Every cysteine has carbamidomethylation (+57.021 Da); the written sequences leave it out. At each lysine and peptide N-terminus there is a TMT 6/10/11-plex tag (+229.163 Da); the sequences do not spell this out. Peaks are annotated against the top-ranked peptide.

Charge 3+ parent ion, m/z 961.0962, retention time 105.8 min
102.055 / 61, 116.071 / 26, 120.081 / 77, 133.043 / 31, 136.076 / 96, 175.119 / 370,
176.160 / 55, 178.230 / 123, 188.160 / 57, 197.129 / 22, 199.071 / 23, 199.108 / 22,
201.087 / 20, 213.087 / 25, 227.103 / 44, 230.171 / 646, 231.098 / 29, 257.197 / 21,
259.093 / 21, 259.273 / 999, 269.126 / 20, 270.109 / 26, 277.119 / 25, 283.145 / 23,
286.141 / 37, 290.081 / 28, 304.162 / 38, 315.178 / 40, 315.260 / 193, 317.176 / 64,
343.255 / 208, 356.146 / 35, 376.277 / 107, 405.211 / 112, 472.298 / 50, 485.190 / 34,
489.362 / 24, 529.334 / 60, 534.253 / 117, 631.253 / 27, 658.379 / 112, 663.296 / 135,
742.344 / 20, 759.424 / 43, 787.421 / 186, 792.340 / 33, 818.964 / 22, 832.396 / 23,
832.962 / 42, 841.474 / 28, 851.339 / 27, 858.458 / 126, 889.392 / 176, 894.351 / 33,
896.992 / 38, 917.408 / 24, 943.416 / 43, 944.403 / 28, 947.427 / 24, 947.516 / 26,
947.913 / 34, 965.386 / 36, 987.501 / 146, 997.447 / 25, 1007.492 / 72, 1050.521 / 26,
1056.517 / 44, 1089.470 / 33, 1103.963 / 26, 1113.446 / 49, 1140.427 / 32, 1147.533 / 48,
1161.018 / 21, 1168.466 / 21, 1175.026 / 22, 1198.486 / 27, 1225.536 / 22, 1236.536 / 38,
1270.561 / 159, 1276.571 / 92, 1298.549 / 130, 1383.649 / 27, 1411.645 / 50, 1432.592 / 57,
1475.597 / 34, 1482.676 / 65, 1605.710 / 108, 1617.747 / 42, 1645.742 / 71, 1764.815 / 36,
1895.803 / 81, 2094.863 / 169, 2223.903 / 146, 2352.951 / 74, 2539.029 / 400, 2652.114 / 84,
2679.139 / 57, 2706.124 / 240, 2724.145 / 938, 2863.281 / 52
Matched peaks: y1 +R (175.119), y2 +E (304.162), y3 +T (405.211), y4 +E (534.253), y5 +E (663.296), y6 +E (792.340), y7 +P (889.392), y9 +EA (1089.470), y10 +F (1236.536), y17 (2094.863), y18 +E (2223.903), y19 +E (2352.951), y20 +W (2539.029), b1 +I (343.255), b2 +W (529.334), b3 +E (658.379), b4 +E (787.421), b5 +A (858.458), b6 +E (987.501), b7 +C (1147.533), b8 +E[Cation:Na] (1298.549), b9 +I (1411.645), b10 +A (1482.676), b11 +Y (1645.742), y19-NH3^2 (1168.466), a1 (315.260), a4 (759.424), a8 (1270.561), a9 (1383.649), a11 (1617.747), int PEE (356.146), int PEEE (485.190), imm E (102.055), imm F (120.081), imm C(cam) (133.043), imm Y (136.076), intact tag (230.171)
Peptide: IWEEAECEIAYFEAPEEETER with a sodium ion in place of a proton (+21.982 Da); the site is not settled [0.90]
Protein's organism: Bacillus subtilis
Precursor neutral mass: 2880.267 Da

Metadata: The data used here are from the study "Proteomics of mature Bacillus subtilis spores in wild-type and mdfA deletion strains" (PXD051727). Sample from Bacillus subtilis PY79. Conditions of this sample: strain: PY79; material: mature spores; extract: high pH reversed-phase peptide fraction; fraction: 1. Digestion of the proteins employed trypsin. The spectra were recorded on Orbitrap Fusion.